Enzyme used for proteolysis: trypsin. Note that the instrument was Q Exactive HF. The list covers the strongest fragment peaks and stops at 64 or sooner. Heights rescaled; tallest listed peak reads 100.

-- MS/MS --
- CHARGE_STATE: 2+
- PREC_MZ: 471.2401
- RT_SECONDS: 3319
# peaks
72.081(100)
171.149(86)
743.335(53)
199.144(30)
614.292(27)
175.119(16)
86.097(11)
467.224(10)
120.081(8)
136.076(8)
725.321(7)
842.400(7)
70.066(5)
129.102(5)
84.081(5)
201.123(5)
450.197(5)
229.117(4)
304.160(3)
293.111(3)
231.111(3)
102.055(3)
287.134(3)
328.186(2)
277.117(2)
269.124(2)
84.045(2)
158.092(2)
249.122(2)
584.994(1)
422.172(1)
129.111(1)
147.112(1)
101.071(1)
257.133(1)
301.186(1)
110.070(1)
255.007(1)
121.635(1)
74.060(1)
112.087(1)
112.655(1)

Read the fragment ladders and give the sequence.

Converting the precursor at m/z 471.2401 (2+) to neutral mass gives 940.466 Da.

y series read C-terminus first; origin at water plus a proton (19.018):
y1 175.119: +156.101 = R
y2 304.160: +129.041 = E
y3 467.224: +163.064 = Y
y4 614.292: +147.068 = F
y5 743.335: +129.043 = E
y6 842.400: +99.065 = V
Step from the last y ion to MH+: 99.07 = V

The b ions, taken from the N-terminus, build up from a proton (1.007):
b2 199.144: +198.137 = tentatively V + V
b3 328.186: +129.042 = E

The match is VVEFYER (calculated mass 940.465 Da).

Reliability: near certain, 99%
Marked peaks: 72.08 -> immonium V; 171.15 -> a2; 743.34 -> y5; 199.14 -> b2; 614.29 -> y4; 175.12 -> y1; 467.22 -> y3; 120.08 -> immonium F; 136.08 -> immonium Y; 725.32 -> y5-H2O; 842.40 -> y6; 201.12 -> VE-CO internal; 450.20 -> y3-NH3; 229.12 -> VE internal; 304.16 -> y2; 293.11 -> YE internal; 102.06 -> immonium E; 287.13 -> y2-NH3; 328.19 -> b3; 277.12 -> EF internal; 84.05 -> immonium E-H2O; 158.09 -> y1-NH3; 249.12 -> EF-CO internal; 112.09 -> immonium R-NH3